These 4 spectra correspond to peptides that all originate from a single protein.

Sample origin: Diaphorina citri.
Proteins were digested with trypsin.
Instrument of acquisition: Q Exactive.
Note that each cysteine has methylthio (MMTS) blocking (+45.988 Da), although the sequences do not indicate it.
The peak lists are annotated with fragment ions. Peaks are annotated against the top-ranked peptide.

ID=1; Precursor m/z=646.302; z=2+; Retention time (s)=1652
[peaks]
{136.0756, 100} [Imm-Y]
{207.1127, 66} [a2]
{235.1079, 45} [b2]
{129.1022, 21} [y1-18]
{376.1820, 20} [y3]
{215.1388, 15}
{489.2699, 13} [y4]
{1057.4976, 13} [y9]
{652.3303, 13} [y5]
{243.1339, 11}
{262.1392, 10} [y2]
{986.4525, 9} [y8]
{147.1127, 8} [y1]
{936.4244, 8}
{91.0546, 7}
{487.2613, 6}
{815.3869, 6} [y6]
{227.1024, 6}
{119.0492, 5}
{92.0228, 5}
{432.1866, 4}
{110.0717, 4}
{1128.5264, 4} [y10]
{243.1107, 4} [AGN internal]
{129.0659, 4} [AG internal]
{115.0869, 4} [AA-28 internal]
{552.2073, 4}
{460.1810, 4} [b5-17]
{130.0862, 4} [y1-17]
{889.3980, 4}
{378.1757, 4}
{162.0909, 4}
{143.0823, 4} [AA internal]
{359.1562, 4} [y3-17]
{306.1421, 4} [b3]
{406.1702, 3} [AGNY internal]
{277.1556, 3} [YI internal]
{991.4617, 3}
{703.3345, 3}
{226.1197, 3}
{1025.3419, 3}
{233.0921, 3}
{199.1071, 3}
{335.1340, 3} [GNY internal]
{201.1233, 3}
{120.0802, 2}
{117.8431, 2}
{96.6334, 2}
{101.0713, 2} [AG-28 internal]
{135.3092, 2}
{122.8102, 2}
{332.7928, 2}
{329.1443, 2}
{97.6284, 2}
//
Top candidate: YAAGNYYINDK
Estimated probability: 99%

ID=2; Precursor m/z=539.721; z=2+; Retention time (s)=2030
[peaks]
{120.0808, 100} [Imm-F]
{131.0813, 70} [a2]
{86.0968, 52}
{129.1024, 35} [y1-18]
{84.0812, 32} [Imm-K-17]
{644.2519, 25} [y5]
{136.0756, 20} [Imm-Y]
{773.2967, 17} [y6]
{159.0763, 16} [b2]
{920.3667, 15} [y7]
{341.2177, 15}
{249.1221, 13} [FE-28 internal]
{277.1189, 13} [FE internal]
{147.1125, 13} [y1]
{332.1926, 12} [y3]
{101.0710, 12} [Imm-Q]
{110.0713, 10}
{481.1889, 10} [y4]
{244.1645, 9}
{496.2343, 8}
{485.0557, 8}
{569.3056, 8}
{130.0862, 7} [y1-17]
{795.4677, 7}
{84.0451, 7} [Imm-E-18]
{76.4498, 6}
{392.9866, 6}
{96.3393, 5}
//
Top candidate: SAFEYCGQK
Estimated probability: 99%

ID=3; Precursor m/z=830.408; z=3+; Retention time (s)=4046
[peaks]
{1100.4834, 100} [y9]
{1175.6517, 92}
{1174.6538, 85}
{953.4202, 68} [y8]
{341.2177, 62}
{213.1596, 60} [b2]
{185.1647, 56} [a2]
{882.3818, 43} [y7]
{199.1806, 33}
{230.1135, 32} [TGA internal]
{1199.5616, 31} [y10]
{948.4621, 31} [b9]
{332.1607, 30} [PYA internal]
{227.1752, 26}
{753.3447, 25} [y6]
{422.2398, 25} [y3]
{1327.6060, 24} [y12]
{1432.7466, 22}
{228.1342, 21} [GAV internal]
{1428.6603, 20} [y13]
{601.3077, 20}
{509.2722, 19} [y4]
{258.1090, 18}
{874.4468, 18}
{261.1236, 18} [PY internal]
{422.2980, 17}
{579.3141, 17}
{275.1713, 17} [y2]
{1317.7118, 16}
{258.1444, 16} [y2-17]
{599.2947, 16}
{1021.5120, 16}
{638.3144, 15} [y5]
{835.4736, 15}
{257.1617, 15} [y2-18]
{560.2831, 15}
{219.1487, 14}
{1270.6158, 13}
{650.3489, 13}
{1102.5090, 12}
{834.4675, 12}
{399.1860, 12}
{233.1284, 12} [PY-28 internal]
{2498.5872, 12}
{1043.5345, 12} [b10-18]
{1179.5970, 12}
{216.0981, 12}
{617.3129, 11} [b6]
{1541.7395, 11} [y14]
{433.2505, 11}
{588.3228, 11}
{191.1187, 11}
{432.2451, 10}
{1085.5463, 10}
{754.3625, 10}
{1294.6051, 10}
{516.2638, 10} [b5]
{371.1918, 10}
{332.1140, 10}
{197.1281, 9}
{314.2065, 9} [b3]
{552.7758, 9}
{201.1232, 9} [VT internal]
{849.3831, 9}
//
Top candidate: IVTDSTPYALTGAVFAEDESFQK
Estimated probability: 99%

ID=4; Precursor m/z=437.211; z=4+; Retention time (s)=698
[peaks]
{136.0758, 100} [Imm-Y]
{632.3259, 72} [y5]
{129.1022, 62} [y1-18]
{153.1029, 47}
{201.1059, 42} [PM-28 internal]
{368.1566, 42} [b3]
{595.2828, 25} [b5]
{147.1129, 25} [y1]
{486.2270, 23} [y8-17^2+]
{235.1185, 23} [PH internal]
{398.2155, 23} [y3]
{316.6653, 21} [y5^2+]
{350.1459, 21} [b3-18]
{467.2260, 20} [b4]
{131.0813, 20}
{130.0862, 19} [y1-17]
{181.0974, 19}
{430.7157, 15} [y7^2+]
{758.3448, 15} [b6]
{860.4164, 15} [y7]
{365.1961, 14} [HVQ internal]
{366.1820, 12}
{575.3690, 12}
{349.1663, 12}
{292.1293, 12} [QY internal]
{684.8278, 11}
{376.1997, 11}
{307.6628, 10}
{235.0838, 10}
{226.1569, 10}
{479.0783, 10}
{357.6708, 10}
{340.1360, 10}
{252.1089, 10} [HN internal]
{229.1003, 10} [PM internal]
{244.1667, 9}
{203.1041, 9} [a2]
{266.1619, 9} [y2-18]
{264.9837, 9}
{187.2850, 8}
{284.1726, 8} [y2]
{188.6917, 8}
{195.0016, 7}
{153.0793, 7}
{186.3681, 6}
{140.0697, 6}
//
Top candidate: TEHVQYQPMPHNHK
Estimated probability: 99%

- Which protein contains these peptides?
  L-glutamate gamma-semialdehyde dehydrogenase (LOC103514504, A0A3Q0J968).

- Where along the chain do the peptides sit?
  TEHVQYQPMPHNHK (60-73), YAAGNYYINDK (122-132), SAFEYCGQK (307-315), IVTDSTPYALTGAVFAEDESFQK (449-471).

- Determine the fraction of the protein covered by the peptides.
  Of the 543 residues in the protein, the peptides cover 57, or 10%.